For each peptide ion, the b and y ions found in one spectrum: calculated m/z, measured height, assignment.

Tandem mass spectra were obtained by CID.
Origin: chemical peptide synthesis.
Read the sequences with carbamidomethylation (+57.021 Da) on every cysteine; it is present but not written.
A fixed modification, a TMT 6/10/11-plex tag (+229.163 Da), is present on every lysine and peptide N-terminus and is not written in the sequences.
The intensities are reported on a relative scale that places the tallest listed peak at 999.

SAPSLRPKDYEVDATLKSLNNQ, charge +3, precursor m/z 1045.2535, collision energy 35
mz:317.202; y:10; annotation:b1
mz:388.239; y:20; annotation:b2
mz:572.324; y:10; annotation:b4
mz:648.414; y:10; annotation:b8^2
mz:685.408; y:10; annotation:b5
mz:705.927; y:619; annotation:b9^2
mz:787.459; y:30; annotation:b10^2
mz:841.509; y:30; annotation:b6
mz:851.980; y:180; annotation:b11^2
mz:901.514; y:40; annotation:b12^2
mz:932.536; y:60; annotation:y6
mz:938.562; y:10; annotation:b7
mz:959.028; y:999; annotation:b13^2
mz:994.546; y:20; annotation:b14^2
mz:1045.620; y:40; annotation:y7
mz:1101.612; y:40; annotation:b16^2
mz:1146.668; y:40; annotation:y8
mz:1217.705; y:300; annotation:y9
mz:1280.241; y:50; annotation:b17^2
mz:1323.757; y:20; annotation:b18^2
mz:1332.732; y:30; annotation:y10
mz:1373.761; y:40; annotation:y20^2
mz:1380.299; y:20; annotation:b19^2
mz:1409.279; y:20; annotation:y21^2
mz:1410.847; y:30; annotation:b9
mz:1431.800; y:30; annotation:y11
mz:1437.321; y:30; annotation:b20^2
mz:1494.342; y:10; annotation:b21^2
mz:1723.906; y:100; annotation:y13
mz:1917.048; y:20; annotation:b13

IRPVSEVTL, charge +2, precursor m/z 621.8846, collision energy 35
mz:233.150; y:100; annotation:y2
mz:343.254; y:40; annotation:b1
mz:348.242; y:20; annotation:b4^2
mz:391.758; y:60; annotation:b5^2
mz:456.279; y:999; annotation:b6^2
mz:499.355; y:100; annotation:b2
mz:505.813; y:490; annotation:b7^2
mz:548.293; y:230; annotation:y5
mz:556.337; y:819; annotation:b8^2
mz:596.408; y:20; annotation:b3
mz:695.477; y:40; annotation:b4
mz:744.414; y:60; annotation:y7
mz:782.509; y:20; annotation:b5
mz:900.515; y:60; annotation:y8
mz:911.551; y:230; annotation:b6
mz:1010.620; y:330; annotation:b7
mz:1111.667; y:50; annotation:b8

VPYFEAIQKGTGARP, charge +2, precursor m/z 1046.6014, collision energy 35
mz:329.239; y:120; annotation:b1
mz:400.230; y:10; annotation:y4
mz:501.278; y:10; annotation:y5
mz:558.299; y:30; annotation:y6
mz:589.355; y:20; annotation:b3
mz:614.372; y:20; annotation:y10^2
mz:678.893; y:10; annotation:y11^2
mz:736.423; y:30; annotation:b4
mz:752.428; y:20; annotation:y12^2
mz:833.959; y:60; annotation:y13^2
mz:865.466; y:100; annotation:b5
mz:882.486; y:999; annotation:y14^2
mz:911.019; y:20; annotation:b13^2
mz:915.557; y:70; annotation:y7
mz:936.503; y:50; annotation:b6
mz:989.070; y:180; annotation:b14^2
mz:1156.700; y:40; annotation:y9
mz:1177.646; y:20; annotation:b8
mz:1227.737; y:120; annotation:y10
mz:1356.780; y:50; annotation:y11
mz:1503.848; y:50; annotation:y12
mz:1534.903; y:30; annotation:b9
mz:1666.911; y:30; annotation:y13
mz:1763.964; y:539; annotation:y14

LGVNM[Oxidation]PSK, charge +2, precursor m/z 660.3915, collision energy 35
mz:343.254; y:350; annotation:b1
mz:376.276; y:160; annotation:y1
mz:400.276; y:190; annotation:b2
mz:411.223; y:10; annotation:y5^2
mz:463.308; y:50; annotation:y2
mz:489.268; y:10; annotation:y7^2
mz:499.344; y:519; annotation:b3
mz:560.361; y:999; annotation:y3
mz:613.387; y:300; annotation:b4
mz:707.396; y:130; annotation:y4
mz:760.422; y:430; annotation:b5
mz:821.439; y:340; annotation:y5
mz:857.475; y:20; annotation:b6
mz:920.507; y:70; annotation:y6
mz:944.507; y:80; annotation:b7
mz:977.529; y:370; annotation:y7

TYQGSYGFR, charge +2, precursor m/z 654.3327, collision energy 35
mz:271.640; y:10; annotation:y4^2
mz:322.187; y:40; annotation:y2
mz:331.218; y:480; annotation:b1
mz:379.209; y:140; annotation:y3
mz:407.696; y:70; annotation:y7^2
mz:489.227; y:50; annotation:y8^2
mz:494.281; y:350; annotation:b2
mz:542.272; y:140; annotation:y4
mz:622.340; y:619; annotation:b3
mz:629.304; y:180; annotation:y5
mz:679.361; y:280; annotation:b4
mz:686.326; y:450; annotation:y6
mz:766.393; y:539; annotation:b5
mz:814.384; y:360; annotation:y7
mz:929.457; y:519; annotation:b6
mz:977.448; y:759; annotation:y8
mz:986.478; y:999; annotation:b7
mz:1133.547; y:679; annotation:b8

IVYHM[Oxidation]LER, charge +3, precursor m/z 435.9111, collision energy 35
mz:175.119; y:333; annotation:y1
mz:343.254; y:83; annotation:b1
mz:351.174; y:250; annotation:y5^2
mz:371.726; y:749; annotation:b4^2
mz:417.246; y:500; annotation:y3
mz:442.323; y:166; annotation:b2
mz:445.244; y:333; annotation:b5^2
mz:501.786; y:250; annotation:b6^2
mz:564.281; y:583; annotation:y4
mz:566.307; y:749; annotation:b7^2
mz:605.386; y:999; annotation:b3

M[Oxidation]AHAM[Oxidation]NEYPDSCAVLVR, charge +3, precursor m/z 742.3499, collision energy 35
mz:279.192; y:11; annotation:y5^2
mz:293.154; y:23; annotation:b3^2
mz:328.673; y:23; annotation:b4^2
mz:359.207; y:23; annotation:y6^2
mz:377.206; y:23; annotation:b1
mz:387.271; y:69; annotation:y3
mz:402.723; y:92; annotation:y7^2
mz:448.243; y:11; annotation:b2
mz:459.212; y:126; annotation:b6^2
mz:460.237; y:46; annotation:y8^2
mz:486.340; y:46; annotation:y4
mz:508.763; y:172; annotation:y9^2
mz:523.733; y:873; annotation:b7^2
mz:557.377; y:23; annotation:y5
mz:585.302; y:126; annotation:b3
mz:590.295; y:103; annotation:y10^2
mz:605.265; y:861; annotation:b8^2
mz:653.792; y:57; annotation:b9^2
mz:654.816; y:23; annotation:y11^2
mz:656.339; y:80; annotation:b4
mz:711.305; y:253; annotation:b10^2
mz:711.838; y:161; annotation:y12^2
mz:717.408; y:115; annotation:y6
mz:754.821; y:11; annotation:b11^2
mz:785.355; y:11; annotation:y13^2
mz:803.374; y:46; annotation:b5
mz:804.440; y:195; annotation:y7
mz:820.874; y:23; annotation:y14^2
mz:870.355; y:57; annotation:b13^2
mz:917.417; y:23; annotation:b6
mz:919.467; y:92; annotation:y8
mz:976.431; y:34; annotation:b15^2
mz:1016.519; y:999; annotation:y9
mz:1025.965; y:80; annotation:b16^2
mz:1046.460; y:23; annotation:b7
mz:1179.583; y:172; annotation:y10
mz:1209.523; y:69; annotation:b8
mz:1308.625; y:34; annotation:y11
mz:1422.668; y:34; annotation:y12